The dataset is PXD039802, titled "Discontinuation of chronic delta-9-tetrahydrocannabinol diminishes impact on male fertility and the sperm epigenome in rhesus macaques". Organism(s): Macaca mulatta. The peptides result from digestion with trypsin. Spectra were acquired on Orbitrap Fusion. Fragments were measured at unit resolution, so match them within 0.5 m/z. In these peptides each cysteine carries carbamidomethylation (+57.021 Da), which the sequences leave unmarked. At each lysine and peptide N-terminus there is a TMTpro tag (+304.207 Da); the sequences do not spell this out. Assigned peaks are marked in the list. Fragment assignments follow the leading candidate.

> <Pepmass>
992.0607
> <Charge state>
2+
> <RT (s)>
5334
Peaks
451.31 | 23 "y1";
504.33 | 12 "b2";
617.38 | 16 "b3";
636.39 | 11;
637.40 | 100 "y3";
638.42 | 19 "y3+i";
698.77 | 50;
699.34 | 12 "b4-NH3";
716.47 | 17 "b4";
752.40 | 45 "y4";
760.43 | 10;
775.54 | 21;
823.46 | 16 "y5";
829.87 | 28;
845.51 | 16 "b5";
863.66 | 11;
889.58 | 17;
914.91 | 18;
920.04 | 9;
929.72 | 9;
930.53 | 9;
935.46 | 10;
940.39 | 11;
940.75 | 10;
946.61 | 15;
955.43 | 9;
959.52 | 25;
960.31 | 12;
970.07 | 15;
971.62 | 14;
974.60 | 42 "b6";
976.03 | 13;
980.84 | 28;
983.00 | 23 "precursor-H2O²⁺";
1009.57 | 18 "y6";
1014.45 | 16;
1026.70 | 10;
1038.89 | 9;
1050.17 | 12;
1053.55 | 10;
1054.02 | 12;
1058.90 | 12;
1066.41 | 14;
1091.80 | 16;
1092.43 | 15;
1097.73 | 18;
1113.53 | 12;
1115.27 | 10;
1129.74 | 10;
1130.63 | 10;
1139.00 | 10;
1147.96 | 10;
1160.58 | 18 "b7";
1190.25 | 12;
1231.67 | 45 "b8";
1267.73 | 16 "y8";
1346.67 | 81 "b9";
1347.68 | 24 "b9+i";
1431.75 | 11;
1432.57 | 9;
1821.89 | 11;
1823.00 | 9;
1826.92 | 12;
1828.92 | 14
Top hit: AQLVEEWAN(deam)SVK
Conf.: almost certain, 99%
Chemical formula: C77[13C]14H145N17[15N]4O27 | Error: +5.0 ppm | Explained intensity: 46% | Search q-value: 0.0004 | Neutral mass: 1982.107 Da